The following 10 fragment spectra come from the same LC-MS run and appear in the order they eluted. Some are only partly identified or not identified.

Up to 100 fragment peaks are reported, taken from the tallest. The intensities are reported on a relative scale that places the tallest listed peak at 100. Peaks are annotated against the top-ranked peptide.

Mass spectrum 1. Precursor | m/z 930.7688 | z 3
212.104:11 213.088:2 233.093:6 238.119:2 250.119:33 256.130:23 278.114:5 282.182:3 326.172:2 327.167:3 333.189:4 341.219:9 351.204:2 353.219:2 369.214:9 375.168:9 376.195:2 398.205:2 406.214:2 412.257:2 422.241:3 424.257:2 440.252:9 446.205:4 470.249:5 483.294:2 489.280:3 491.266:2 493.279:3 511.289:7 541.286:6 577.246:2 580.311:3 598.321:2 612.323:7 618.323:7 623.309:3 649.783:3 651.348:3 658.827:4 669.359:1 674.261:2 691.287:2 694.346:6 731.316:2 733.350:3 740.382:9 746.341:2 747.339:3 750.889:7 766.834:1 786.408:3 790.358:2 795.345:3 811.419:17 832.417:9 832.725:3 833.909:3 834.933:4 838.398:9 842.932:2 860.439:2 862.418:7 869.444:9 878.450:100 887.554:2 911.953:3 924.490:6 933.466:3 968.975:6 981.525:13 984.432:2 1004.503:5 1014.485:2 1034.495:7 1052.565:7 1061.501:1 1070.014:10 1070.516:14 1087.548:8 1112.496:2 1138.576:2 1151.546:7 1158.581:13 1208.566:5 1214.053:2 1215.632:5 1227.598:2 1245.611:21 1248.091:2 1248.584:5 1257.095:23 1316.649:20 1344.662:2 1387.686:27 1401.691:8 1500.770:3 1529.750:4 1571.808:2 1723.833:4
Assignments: 333.189: y(3) +SAR, 470.249: y(4) +H, 541.286: y(5) +A, 612.323: y(6) +A, 740.382: y(7) +Q, 811.419: y(8) +A, 406.214: y(8)++, 981.525: y(10) +GI, 491.266: y(10)++, 1052.565: y(11) +A, 1215.632: y(12) +Y, 1344.662: y(13) +E, 1401.691: y(14) +G, 1529.750: y(15) +Q, 833.909: y(16)++ +H, 1723.833: y(17) +G, 862.418: y(17)++, 911.953: y(18)++ +V, 968.975: y(19)++ +N, 1034.495: y(20)++ +M, 1070.014: y(21)++ +A, 1151.546: y(22)++ +Y, 1208.566: y(23)++ +N, 1257.095: y(24)++ +P, 838.398: y(24)+++, 278.114: b(2) +NY, 375.168: b(3) +P, 1061.501: y(21)-NH3++, 1248.091: y(24)-H2O++, 1248.584: y(24)-NH3++, 250.119: a(2), 446.205: int(PNYA), 577.246: int(PNYAM), 691.287: int(PNYAMN), 1070.516: y(21)++ isotope
Rank 1: NYPNYAMNVGHQGEYAGIAQAAHSAR
ID confidence: confident
Monoisotopic mass: 2789.2728 Da
Error: +4.2 ppm
Cleavages seen: 21 of 25
Neutral mass: 2789.285 Da

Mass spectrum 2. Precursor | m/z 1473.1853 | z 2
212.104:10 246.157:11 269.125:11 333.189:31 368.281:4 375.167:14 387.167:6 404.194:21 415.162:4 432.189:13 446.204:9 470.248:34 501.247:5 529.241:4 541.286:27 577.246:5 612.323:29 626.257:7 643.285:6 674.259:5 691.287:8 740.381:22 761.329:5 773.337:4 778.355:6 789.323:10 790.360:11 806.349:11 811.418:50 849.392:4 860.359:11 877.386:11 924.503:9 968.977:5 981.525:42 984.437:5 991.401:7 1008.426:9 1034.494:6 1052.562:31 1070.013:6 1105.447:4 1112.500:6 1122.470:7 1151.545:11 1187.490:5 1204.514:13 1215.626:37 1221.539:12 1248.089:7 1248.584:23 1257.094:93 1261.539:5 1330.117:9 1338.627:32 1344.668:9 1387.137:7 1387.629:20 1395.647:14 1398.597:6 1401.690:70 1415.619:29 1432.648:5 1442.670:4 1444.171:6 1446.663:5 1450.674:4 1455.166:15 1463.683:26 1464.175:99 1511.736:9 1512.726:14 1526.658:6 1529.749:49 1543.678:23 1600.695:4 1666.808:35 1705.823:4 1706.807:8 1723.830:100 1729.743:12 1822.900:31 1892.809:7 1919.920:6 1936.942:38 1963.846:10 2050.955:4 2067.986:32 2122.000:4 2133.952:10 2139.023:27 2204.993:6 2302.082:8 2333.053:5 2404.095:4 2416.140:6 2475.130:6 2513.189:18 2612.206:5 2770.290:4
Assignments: 246.157: y(2) +AR, 333.189: y(3) +S, 470.248: y(4) +H, 541.286: y(5) +A, 612.323: y(6) +A, 740.381: y(7) +Q, 811.418: y(8) +A, 924.503: y(9) +I, 981.525: y(10) +G, 1052.562: y(11) +A, 1215.626: y(12) +Y, 1344.668: y(13) +E, 1401.690: y(14) +G, 1529.749: y(15) +Q, 1666.808: y(16) +H, 1723.830: y(17) +G, 1822.900: y(18) +V, 1936.942: y(19) +N, 968.977: y(19)++, 2067.986: y(20) +M, 1034.494: y(20)++, 2139.023: y(21) +A, 1070.013: y(21)++, 2302.082: y(22) +Y, 1151.545: y(22)++, 2416.140: y(23) +N, 2513.189: y(24) +P, 1257.094: y(24)++, 1338.627: y(25)++ +Y, 1395.647: y(26)++ +N, 1444.171: y(27)++ +P, 269.125: b(3) +GPN, 432.189: b(4) +Y, 529.241: b(5) +P, 643.285: b(6) +N, 806.349: b(7) +Y, 877.386: b(8) +A, 1008.426: b(9) +M, 1122.470: b(10) +N, 1221.539: b(11) +V, 1415.619: b(13) +GH, 1543.678: b(14) +Q, 1600.695: b(15) +G, 1729.743: b(16) +E, 1892.809: b(17) +Y, 1963.846: b(18) +A, 2133.952: b(20) +GI, 2204.993: b(21) +A, 2333.053: b(22) +Q, 2404.095: b(23) +A, 2475.130: b(24) +A, 1511.736: y(15)-H2O, 1512.726: y(15)-NH3, 1705.823: y(17)-H2O, 1706.807: y(17)-NH3, 1919.920: y(19)-NH3, 2050.955: y(20)-NH3, 2122.000: y(21)-NH3, 1248.089: y(24)-H2O++, 1248.584: y(24)-NH3++, 1330.117: y(25)-NH3++, 1387.137: y(26)-NH3++, 415.162: b(4)-NH3, 626.257: b(6)-NH3, 789.323: b(7)-NH3, 860.359: b(8)-NH3, 991.401: b(9)-NH3, 1105.447: b(10)-NH3, 1204.514: b(11)-NH3, 1261.539: b(12)-NH3, 1398.597: b(13)-NH3, 1526.658: b(14)-NH3, 404.194: a(4), 501.247: a(5), 778.355: a(7), 849.392: a(8), 1387.629: a(13), 1463.683: parent-H2O++, 1464.175: parent-NH3++, 212.104: int(PN), 375.167: int(PNY), 446.204: int(PNYA), 577.246: int(PNYAM), 691.287: int(PNYAMN)
Rank 1: GPNYPNYAMNVGHQGEYAGIAQAAHSAR selected as M+1
ID confidence: confident
Monoisotopic mass: 2943.3471 Da
Cleavages seen: 26 of 27
Neutral mass: 2944.356 Da (M+1 peak)

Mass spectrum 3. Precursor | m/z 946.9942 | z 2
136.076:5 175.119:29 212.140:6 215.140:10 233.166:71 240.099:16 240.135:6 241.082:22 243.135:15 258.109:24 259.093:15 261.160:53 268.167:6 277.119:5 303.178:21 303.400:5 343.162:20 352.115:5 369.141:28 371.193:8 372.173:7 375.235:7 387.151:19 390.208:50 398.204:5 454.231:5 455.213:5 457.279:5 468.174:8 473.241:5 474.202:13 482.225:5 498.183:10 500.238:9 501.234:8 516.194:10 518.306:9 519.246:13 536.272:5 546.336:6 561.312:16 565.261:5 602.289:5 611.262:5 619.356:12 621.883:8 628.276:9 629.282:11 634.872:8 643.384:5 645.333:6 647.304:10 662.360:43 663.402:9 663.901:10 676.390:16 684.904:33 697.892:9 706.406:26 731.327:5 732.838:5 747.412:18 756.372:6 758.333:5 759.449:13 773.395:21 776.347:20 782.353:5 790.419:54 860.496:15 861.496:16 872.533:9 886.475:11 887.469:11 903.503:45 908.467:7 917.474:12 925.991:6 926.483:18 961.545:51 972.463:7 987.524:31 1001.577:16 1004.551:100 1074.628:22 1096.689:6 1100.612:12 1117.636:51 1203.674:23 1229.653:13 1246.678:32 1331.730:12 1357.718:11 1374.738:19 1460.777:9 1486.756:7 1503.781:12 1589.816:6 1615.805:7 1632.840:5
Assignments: 175.119: y(1) +R, 303.178: y(2) +Q, 561.312: y(4) +K[+43.0058]S, 662.360: y(5) +T, 790.419: y(6) +Q, 903.503: y(7) +L, 1004.551: y(8) +T, 1117.636: y(9) +I, 1246.678: y(10) +E, 1374.738: y(11) +Q, 261.160: b(2) +FL, 519.246: b(4) +EE, 647.304: b(5) +Q, 776.347: b(6) +E, 1503.781: b(12), 645.333: y(5)-NH3, 773.395: y(6)-NH3, 886.475: y(7)-NH3, 987.524: y(8)-NH3, 1100.612: y(9)-NH3, 1229.653: y(10)-NH3, 1357.718: y(11)-NH3, 1615.805: y(13)-NH3, 501.234: b(4)-H2O, 758.333: b(6)-H2O, 972.463: b(8)-H2O, 1486.756: b(12)-NH3, 233.166: a(2), 215.140: int(IT), 240.099: int(EQ-H2O), 241.082: int(EE-H2O), 243.135: int(LE), 258.109: int(EQ), 259.093: int(EE), 369.141: int(EEQ-H2O), 371.193: int(QEI), 387.151: int(EEQ), 500.238: int(LEEQ), 516.194: int(EEQE)
Rank 1: FLEEQEITLQTK[+43.0058]SQR
ID confidence: probable
Monoisotopic mass: 1891.9640 Da
Error: +5.2 ppm
Cleavages seen: 12 of 14
Neutral mass: 1891.974 Da

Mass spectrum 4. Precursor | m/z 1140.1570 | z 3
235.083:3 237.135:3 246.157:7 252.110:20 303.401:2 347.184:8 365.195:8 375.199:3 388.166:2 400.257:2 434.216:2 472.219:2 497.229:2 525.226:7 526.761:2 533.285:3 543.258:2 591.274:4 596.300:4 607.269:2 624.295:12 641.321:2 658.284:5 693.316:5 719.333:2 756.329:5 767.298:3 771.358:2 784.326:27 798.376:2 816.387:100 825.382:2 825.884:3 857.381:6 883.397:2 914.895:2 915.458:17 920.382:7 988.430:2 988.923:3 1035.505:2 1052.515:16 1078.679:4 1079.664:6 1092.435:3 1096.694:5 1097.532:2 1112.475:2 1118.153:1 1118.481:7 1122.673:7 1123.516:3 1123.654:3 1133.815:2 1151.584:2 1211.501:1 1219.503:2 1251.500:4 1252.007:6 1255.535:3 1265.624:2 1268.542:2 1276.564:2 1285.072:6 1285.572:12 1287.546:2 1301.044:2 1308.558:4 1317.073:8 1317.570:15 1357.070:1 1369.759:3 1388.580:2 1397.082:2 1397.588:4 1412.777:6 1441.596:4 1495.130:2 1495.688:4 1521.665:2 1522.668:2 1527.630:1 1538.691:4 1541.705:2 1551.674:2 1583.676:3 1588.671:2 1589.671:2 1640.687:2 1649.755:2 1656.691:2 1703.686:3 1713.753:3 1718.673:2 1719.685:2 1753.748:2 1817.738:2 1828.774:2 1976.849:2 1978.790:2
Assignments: 246.157: y(2) +AR, 375.199: y(3) +E, 591.274: y(5) +SE, 719.333: y(6) +Q, 816.387: y(7) +P, 915.458: y(8) +V, 1052.515: y(9) +H, 526.761: y(9)++, 1151.584: y(10) +V, 1265.624: y(11) +N, 1541.705: y(13) +EM[+15.9949], 771.358: y(13)++, 1713.753: y(15) +GD, 857.381: y(15)++, 1828.774: y(16) +D, 914.895: y(16)++, 988.430: y(17)++ +F, 1268.542: y(22)++, 1317.073: y(23)++ +P, 1397.082: y(24)++ +C[+57.0215], 252.110: b(2) +HN, 365.195: b(3) +L, 525.226: b(4) +C[+57.0215], 624.295: b(5) +V, 784.326: b(6) +C[+57.0215], 1255.535: b(10), 1441.596: b(12) +AD, 1588.671: b(13) +F, 1703.686: b(14) +D, 1251.500: b(21)++, 1301.044: b(22)++ +V, 798.376: y(7)-H2O, 1649.755: y(15)-CH4SO, 825.382: y(15)-CH4SO++, 1211.501: y(21)-NH3++, 1285.072: y(23)-CH4SO++, 1388.580: y(24)-NH3++, 235.083: b(2)-NH3, 347.184: b(3)-H2O, 607.269: b(5)-NH3, 767.298: b(6)-NH3, 1308.558: b(11)-H2O, 497.229: a(4), 596.300: a(5), 756.329: a(6), 1118.153: parent-CH4SO+++, 1133.815: parent-NH3+++, 237.135: int(VH), 388.166: int(NLC[+57.0215]), 472.219: int(PPYN), 543.258: int(PPYNA), 658.284: int(PPYNAD), 825.884: y(15)-CH4SO++ isotope, 988.923: y(17)++ isotope, 1118.481: parent-CH4SO+++ isotope, 1252.007: b(21)++ isotope, 1285.572: y(23)-CH4SO++ isotope, 1317.570: y(23)++ isotope, 1397.588: y(24)++ isotope, 1589.671: b(13) isotope
Rank 1: HNLC[+57.0215]VC[+57.0215]PPYNADFDGDEM[+15.9949]NVHVPQSEEAR selected as M+2
ID confidence: confident
Monoisotopic mass: 3415.4292 Da
Cleavages seen: 20 of 28
Neutral mass: 3417.449 Da (M+2 peak)

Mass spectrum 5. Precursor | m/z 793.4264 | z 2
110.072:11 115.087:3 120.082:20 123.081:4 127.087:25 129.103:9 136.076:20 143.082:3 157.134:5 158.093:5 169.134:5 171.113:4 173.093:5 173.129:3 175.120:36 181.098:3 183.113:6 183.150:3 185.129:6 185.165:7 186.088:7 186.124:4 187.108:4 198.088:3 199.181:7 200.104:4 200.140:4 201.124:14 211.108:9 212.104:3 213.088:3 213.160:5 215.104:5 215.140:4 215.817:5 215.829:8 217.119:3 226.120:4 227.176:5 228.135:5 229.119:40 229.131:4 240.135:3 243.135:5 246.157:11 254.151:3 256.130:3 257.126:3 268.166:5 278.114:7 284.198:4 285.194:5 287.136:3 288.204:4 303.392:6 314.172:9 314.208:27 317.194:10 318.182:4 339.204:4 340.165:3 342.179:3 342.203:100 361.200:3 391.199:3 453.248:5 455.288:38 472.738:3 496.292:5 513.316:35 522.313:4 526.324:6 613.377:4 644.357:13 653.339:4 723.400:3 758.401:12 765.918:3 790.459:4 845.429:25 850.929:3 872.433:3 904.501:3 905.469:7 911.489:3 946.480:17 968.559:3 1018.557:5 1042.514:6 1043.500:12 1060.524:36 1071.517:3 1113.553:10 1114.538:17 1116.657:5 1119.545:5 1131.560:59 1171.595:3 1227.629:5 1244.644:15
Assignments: 175.120: y(1) +R, 246.157: y(2) +A, 317.194: y(3) +A, 513.316: y(5) +PV, 644.357: y(6) +M, 758.401: y(7) +N, 845.429: y(8) +S, 946.480: y(9) +T, 1060.524: y(10) +N, 1131.560: y(11) +A, 1244.644: y(12) +I, 229.119: b(2) +[+27.9949]-TV, 342.203: b(3) +L, 455.288: b(4) +I, 526.324: b(5) +A, 158.093: y(1)-NH3, 229.131: y(2)-NH3, 496.292: y(5)-NH3, 1042.514: y(10)-H2O, 1043.500: y(10)-NH3, 1113.553: y(11)-H2O, 1114.538: y(11)-NH3, 1227.629: y(12)-NH3, 211.108: b(2)-H2O, 723.400: b(7)-H2O, 201.124: a(2), 314.208: a(3), 115.087: int(AA-CO), 143.082: int(AA), 157.134: int(IA-CO), 171.113: int(VA), 185.129: int(IA), 185.165: int(VL-CO), 186.088: int(AN), 199.181: int(LI-CO), 213.160: int(VL), 227.176: int(LI), 268.166: int(PVA), 287.136: int(ANT), 339.204: int(PVAA)
Rank 1: [+27.9949]-TVLIANTSNMPVAAR
ID confidence: probable
Monoisotopic mass: 1584.8294 Da
Error: +5.6 ppm
Cleavages seen: 12 of 14
Neutral mass: 1584.838 Da

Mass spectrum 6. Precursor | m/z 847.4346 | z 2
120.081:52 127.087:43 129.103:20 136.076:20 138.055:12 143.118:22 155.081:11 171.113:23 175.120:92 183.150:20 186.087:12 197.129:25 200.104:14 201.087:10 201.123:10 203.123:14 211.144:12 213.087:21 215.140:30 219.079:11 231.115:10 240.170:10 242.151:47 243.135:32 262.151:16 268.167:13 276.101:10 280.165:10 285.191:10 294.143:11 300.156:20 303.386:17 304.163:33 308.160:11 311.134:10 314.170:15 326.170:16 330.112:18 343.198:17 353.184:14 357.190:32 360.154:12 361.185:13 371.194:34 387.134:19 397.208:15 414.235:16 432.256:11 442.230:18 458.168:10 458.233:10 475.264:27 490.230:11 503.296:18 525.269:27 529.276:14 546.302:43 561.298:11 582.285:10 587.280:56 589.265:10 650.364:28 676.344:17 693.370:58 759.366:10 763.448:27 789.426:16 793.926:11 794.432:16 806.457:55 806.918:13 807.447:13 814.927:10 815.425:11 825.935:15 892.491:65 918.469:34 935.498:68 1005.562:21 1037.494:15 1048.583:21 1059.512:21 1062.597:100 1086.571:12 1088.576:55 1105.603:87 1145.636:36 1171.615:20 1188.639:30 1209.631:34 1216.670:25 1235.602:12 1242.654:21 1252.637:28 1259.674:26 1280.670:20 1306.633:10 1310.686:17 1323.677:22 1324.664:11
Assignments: 175.120: y(1) +R, 304.163: y(2) +E, 475.264: y(3) +K[+43.0058], 546.302: y(4) +A, 693.370: y(5) +F, 806.457: y(6) +L, 935.498: y(7) +E, 1048.583: y(8) +L, 1105.603: y(9) +G, 1252.637: y(10) +M[+15.9949], 1323.677: y(11) +A, 242.151: b(3) +AGL, 371.194: b(4) +E, 442.230: b(5) +A, 589.265: b(6) +M[+15.9949], 759.366: b(8) +GL, 458.233: y(3)-NH3, 529.276: y(4)-NH3, 676.344: y(5)-NH3, 789.426: y(6)-NH3, 918.469: y(7)-NH3, 1088.576: y(9)-NH3, 1188.639: y(10)-CH4SO, 1235.602: y(10)-NH3, 1259.674: y(11)-CH4SO, 353.184: b(4)-H2O, 525.269: b(6)-CH4SO, 343.198: a(4), 414.235: a(5), 276.101: int(AM[+15.9949]G), 300.156: int(GLE), 314.170: int(LEA), 503.296: int(LFAK[+43.0058]), 120.081: Imm-F
Rank 1: AGLEAM[+15.9949]GLELFAK[+43.0058]ER
ID confidence: probable
Monoisotopic mass: 1692.8505 Da
Error: +2.4 ppm
Cleavages seen: 12 of 14
Neutral mass: 1692.855 Da

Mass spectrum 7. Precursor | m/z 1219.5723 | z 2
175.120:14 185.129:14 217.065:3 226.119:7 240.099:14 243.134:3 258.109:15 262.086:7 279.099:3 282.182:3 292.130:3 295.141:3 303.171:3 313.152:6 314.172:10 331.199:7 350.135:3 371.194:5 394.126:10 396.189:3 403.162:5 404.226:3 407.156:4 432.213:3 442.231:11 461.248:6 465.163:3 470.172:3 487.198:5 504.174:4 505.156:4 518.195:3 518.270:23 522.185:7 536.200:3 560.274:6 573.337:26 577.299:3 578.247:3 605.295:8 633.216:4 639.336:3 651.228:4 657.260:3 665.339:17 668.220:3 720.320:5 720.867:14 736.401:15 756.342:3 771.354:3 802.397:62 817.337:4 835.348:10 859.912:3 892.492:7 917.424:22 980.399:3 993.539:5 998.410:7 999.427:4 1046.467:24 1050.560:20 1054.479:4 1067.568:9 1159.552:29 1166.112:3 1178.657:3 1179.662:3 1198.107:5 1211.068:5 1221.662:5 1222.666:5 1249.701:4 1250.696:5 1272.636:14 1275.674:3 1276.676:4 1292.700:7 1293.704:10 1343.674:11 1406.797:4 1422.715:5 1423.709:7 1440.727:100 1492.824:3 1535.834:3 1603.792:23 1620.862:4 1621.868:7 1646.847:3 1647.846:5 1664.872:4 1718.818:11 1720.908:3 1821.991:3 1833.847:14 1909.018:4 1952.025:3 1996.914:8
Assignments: 175.120: y(1) +R, 665.339: y(12)++, 1718.818: y(15) +EYP, 859.912: y(15)++, 1833.847: y(16) +D, 917.424: y(16)++, 1996.914: y(17) +Y, 185.129: b(2) +AL, 314.172: b(3) +E, 442.231: b(4) +Q, 605.295: b(5) +Y, 720.320: b(6) +D, 771.354: y(7)-NH3, 1054.479: y(18)-NH3++, 577.299: a(5), 1211.068: parent-NH3++
Rank 1: ALEQYDEYPALLEDHFGGSQR
ID confidence: likely
Neutral mass: 2437.130 Da

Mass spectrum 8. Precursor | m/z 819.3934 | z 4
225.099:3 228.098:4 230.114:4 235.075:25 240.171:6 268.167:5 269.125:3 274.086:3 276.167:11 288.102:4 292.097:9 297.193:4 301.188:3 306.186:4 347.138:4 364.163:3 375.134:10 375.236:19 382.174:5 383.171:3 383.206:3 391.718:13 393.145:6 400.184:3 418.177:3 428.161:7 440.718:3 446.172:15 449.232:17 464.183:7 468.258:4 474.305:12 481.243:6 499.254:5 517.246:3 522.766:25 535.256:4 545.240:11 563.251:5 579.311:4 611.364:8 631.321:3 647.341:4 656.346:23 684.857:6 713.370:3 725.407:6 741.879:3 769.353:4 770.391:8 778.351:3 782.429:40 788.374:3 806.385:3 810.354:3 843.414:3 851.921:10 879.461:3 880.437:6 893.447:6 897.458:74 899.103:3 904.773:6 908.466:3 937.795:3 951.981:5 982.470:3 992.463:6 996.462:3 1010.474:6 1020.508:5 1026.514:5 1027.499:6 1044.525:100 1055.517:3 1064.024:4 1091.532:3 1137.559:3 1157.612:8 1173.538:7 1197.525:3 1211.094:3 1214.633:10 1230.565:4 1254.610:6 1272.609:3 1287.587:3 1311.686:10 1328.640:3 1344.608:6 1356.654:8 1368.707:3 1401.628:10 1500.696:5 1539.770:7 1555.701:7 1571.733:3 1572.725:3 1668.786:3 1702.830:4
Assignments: 276.167: y(2) +TR, 375.236: y(3) +V, 474.305: y(4) +V, 611.364: y(5) +H, 306.186: y(5)++, 725.407: y(6) +N, 782.429: y(7) +G, 391.718: y(7)++, 897.458: y(8) +N[+0.9840], 449.232: y(8)++, 1044.525: y(9) +F, 522.766: y(9)++, 1157.612: y(10) +I, 579.311: y(10)++, 1214.633: y(11) +G, 1311.686: y(12) +P, 656.346: y(12)++, 1368.707: y(13) +G, 684.857: y(13)++, 713.370: y(14)++ +G, 741.879: y(15)++ +G, 1539.770: y(16) +G, 770.391: y(16)++, 1702.830: y(17) +Y, 851.921: y(17)++, 908.466: y(18)++ +I, 951.981: y(19)++ +S, 1020.508: y(20)++ +H, 1064.024: y(21)++ +S, 1137.559: y(22)++ +F, 1211.094: y(23)++ +F, 1254.610: y(24)++ +S, 1356.654: y(26)++ +GF, 904.773: y(26)+++, 937.795: y(27)+++ +V, 235.075: b(2) +SM[+15.9949], 292.097: b(3) +G, 393.145: b(4) +T, 464.183: b(5) +A, 563.251: b(6) +V, 1572.725: b(15), 383.206: y(7)-NH3++, 880.437: y(8)-NH3, 440.718: y(8)-NH3++, 1026.514: y(9)-H2O, 1027.499: y(9)-NH3, 647.341: y(12)-H2O++, 843.414: y(17)-NH3++, 1055.517: y(21)-NH3++, 228.098: b(3)-CH4SO, 274.086: b(3)-H2O, 375.134: b(4)-H2O, 400.184: b(5)-CH4SO, 446.172: b(5)-H2O, 499.254: b(6)-CH4SO, 545.240: b(6)-H2O, 535.256: a(6), 225.099: int(SH), 230.114: int(GTA), 268.167: int(PGI), 269.125: int(GGGP), 382.174: int(FSF)
Rank 1: SM[+15.9949]GTAVGFSFFSHSIYGGGGPGIFN[+0.9840]GNHVVTR
ID confidence: confident
Monoisotopic mass: 3273.5302 Da
Error: +4.4 ppm
Cleavages seen: 28 of 31
Neutral mass: 3273.544 Da

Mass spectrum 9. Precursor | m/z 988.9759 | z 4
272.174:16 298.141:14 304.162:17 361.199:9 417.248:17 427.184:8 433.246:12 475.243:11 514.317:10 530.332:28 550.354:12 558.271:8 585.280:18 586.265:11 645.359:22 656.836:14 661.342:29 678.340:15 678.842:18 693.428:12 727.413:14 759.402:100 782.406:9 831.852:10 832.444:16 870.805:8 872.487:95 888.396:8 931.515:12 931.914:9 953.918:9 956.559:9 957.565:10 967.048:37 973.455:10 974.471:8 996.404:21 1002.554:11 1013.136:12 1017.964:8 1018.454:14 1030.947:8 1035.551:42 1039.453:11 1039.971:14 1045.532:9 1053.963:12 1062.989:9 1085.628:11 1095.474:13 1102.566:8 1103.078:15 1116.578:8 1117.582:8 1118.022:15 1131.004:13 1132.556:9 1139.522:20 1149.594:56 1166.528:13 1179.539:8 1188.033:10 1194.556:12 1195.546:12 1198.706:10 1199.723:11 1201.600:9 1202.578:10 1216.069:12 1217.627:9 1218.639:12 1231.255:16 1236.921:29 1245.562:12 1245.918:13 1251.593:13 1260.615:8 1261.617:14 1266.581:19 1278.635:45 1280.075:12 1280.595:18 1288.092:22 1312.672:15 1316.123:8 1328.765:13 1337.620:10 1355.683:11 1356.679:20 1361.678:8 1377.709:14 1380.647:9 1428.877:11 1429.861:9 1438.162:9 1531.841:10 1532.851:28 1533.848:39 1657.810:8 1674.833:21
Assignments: -
Rank 1: not identified
Neutral mass: 3951.874 Da

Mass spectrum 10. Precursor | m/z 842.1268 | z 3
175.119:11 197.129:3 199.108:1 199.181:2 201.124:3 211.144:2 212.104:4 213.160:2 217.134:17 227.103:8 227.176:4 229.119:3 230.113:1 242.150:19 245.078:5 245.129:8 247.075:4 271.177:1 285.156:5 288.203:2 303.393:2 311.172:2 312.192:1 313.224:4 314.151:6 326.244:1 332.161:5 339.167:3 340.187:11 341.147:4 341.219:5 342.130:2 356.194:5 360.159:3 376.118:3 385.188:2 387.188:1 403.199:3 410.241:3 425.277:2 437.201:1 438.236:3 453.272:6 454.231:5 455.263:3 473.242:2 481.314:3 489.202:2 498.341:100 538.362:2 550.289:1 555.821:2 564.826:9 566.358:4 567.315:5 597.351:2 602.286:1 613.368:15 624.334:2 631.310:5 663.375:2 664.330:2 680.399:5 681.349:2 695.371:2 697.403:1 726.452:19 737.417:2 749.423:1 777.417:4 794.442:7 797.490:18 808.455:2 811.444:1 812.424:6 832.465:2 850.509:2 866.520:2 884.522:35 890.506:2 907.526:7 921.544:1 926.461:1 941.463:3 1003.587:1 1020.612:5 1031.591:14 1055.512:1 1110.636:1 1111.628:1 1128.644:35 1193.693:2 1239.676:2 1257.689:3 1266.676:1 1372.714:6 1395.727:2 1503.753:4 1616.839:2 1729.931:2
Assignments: 175.119: y(1) +R, 288.203: y(2) +I, 498.341: y(4) +PL, 613.368: y(5) +D, 726.452: y(6) +L, 797.490: y(7) +A, 884.522: y(8) +S, 1031.591: y(9) +F, 1128.644: y(10) +P, 564.826: y(10)++, 1257.689: y(11) +E, 1372.714: y(12) +D, 1503.753: y(13) +M, 1616.839: y(14) +L, 1729.931: y(15) +L, 242.150: b(3) +GLA, 341.219: b(4) +V, 455.263: b(5) +N, 794.442: b(8) +PEI, 907.526: b(9) +L, 1020.612: b(10) +L, 1266.676: b(12) +MD, 1395.727: b(13) +E, 271.177: y(2)-NH3, 481.314: y(4)-NH3, 1110.636: y(10)-H2O, 555.821: y(10)-H2O++, 1239.676: y(11)-H2O, 438.236: b(5)-NH3, 664.330: b(7)-NH3, 777.417: b(8)-NH3, 890.506: b(9)-NH3, 1003.587: b(10)-NH3, 313.224: a(4), 199.108: int(PE-CO), 199.181: int(IL-CO), 201.124: int(LD-CO), 211.144: int(PL), 212.104: int(NP), 217.134: int(PF-CO), 227.103: int(PE), 227.176: int(IL), 229.119: int(LD), 245.078: int(DE), 245.129: int(PF), 247.075: int(MD), 285.156: int(AVN), 311.172: int(VNP), 314.151: int(PFS-H2O), 332.161: int(PFS), 340.187: int(PEI), 341.147: int(NPE), 342.130: int(DEP), 360.159: int(LMD), 376.118: int(MDE), 387.188: int(SALD), 403.199: int(PFSA), 453.272: int(PEIL), 454.231: int(NPEI), 473.242: int(LLMD), 489.202: int(LMDE), 566.358: int(PEILL), 631.310: int(PFSALD)
Rank 1: GLAVNPEILLMDEPFSALDPLIR selected as M+1
ID confidence: confident
Monoisotopic mass: 2522.3454 Da
Cleavages seen: 17 of 22
Neutral mass: 2523.359 Da (M+1 peak)

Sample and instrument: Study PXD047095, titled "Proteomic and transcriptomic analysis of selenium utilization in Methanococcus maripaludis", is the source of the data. Biological source: Methanococcus maripaludis. The study asks which genes and proteins of the methanogenic archaeon Methanococcus maripaludis respond to selenium supply. Five replicate cultures grown with selenite (culture 0) were serially passaged eight times in selenium-free medium (cultures 1 to 8), and the proteome and transcriptome of selenium-adequate and selenium-depleted cells were compared. Selenium sources and putative transporter mutants were further tested with a reporter strain. Cell pellets lysed in urea/thiourea, reduced with DTT, alkylated with iodoacetamide, trypsin digested, ZipTip C18 desalted; nanoLC on Acclaim PepMap C18 with label-free DDA on a Q Exactive HF via NanoMate. Experimental condition: strain: JJ (DSM 2067); genome: CP026606; material: cells; medium: McSe medium. Peptides were generated by digestion with trypsin. Fragmentation technique: HCD.